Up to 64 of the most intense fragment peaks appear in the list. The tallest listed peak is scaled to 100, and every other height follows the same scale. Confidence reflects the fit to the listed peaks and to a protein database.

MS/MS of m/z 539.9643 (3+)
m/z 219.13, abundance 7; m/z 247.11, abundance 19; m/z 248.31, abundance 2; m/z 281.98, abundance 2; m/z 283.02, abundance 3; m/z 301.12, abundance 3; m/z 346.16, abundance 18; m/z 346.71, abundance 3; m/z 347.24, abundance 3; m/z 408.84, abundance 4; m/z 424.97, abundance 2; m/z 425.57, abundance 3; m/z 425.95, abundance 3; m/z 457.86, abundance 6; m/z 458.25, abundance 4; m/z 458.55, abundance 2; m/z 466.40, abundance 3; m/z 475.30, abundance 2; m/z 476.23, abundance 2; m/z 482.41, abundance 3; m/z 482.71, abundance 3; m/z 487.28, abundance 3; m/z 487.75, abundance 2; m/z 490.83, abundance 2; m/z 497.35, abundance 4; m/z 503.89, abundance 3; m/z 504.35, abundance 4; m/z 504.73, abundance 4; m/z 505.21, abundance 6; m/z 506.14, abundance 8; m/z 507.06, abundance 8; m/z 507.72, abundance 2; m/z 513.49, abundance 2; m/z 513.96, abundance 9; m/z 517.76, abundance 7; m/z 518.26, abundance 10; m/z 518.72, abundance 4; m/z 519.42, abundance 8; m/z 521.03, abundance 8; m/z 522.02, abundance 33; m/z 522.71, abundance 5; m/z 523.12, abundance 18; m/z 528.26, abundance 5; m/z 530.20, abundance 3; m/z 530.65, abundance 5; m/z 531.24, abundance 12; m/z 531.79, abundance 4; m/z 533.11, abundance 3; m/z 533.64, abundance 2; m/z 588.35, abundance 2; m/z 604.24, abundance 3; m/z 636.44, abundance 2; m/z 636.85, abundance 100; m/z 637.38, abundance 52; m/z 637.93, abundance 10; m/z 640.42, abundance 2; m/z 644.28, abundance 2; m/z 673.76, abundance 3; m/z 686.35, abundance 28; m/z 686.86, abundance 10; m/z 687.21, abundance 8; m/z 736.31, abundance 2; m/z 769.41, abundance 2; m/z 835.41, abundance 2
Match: FVTIPEEDIKAIDK, 0.90
Theoretical neutral mass: 1616.8661 Da
From protein: (thale cress) hypothetical protein (AT9943_LOCUS2153, A0A7G2DVX6)
Organism: Arabidopsis thaliana
Precursor neutral mass: 1616.871 Da
Stretches of unproven order: F1-V2, T3-P5, E6-K14
Ions assigned:
* 531.24 = y9²⁺
* 686.35 = y12²⁺
* 247.11 = b2
* 513.96 = b9-H2O²⁺

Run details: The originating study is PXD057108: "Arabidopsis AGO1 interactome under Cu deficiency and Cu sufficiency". The origin of the sample is Arabidopsis thaliana. Sample conditions: strain: Col-0; material: seedlings; time: 12 days growth; extract: Strep-Tactin affinity purification of TST-AGO1 complexes. Proteolysis: trypsin. Peptides were fragmented with CID and the spectra were recorded on Orbitrap Fusion. Fragments were measured at unit resolution, so match them within 0.5 m/z.